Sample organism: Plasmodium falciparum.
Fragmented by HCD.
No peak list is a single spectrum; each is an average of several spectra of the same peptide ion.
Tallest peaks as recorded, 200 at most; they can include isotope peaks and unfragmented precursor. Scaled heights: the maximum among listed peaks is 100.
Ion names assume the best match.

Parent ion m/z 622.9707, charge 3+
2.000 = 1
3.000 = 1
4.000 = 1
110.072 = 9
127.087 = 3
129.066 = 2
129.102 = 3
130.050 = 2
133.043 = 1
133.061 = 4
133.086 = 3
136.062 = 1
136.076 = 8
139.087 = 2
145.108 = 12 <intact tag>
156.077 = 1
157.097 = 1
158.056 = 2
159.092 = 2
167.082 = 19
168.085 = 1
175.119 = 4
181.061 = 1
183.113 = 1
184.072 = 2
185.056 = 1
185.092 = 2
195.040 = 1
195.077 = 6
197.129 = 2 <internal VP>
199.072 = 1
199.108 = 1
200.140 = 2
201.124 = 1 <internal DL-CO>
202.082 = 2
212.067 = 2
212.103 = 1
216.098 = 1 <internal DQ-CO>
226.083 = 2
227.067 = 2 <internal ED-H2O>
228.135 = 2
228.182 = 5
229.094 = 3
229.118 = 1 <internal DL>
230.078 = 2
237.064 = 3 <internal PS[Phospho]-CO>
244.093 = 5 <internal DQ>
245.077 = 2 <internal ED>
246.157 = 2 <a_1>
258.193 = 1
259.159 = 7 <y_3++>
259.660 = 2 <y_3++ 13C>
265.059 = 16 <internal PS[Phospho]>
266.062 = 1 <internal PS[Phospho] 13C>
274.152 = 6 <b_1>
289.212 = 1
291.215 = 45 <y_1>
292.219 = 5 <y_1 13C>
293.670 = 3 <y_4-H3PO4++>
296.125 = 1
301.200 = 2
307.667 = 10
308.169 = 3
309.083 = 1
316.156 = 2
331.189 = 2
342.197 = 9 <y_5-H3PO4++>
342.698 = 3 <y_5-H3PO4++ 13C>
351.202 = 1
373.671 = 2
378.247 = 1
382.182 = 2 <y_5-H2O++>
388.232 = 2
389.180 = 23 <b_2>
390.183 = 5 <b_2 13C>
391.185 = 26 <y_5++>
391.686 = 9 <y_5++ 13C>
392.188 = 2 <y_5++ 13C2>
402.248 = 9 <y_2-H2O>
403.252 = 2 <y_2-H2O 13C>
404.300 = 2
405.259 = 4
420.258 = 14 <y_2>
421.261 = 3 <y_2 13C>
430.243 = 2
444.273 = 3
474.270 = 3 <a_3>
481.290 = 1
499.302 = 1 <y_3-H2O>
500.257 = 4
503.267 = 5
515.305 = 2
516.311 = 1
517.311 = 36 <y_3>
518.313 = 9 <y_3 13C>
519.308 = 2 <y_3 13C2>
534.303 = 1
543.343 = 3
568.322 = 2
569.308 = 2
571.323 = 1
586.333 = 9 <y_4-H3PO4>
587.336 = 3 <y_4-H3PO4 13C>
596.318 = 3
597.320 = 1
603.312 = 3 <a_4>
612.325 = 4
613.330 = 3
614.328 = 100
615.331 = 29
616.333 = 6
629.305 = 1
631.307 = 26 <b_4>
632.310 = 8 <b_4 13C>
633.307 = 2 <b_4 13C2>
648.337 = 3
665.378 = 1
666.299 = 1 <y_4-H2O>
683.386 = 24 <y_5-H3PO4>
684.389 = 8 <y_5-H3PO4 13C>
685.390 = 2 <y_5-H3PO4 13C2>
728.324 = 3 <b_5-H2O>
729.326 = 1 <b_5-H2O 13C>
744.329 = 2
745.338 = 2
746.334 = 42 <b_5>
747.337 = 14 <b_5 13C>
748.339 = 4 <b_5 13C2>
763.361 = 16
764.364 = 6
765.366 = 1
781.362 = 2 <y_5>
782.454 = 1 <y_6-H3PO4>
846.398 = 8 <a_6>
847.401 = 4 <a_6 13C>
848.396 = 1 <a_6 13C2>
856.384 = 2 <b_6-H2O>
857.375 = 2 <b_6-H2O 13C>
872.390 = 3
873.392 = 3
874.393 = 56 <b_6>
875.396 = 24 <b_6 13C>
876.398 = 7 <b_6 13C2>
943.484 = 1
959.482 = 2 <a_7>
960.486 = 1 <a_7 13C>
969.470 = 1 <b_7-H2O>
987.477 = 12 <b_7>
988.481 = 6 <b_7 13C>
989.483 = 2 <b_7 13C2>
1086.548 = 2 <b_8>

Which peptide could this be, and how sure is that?
[iTRAQ4plex]-EDLEDQIVPS[Phospho]PEK[iTRAQ4plex] [firm, 99%]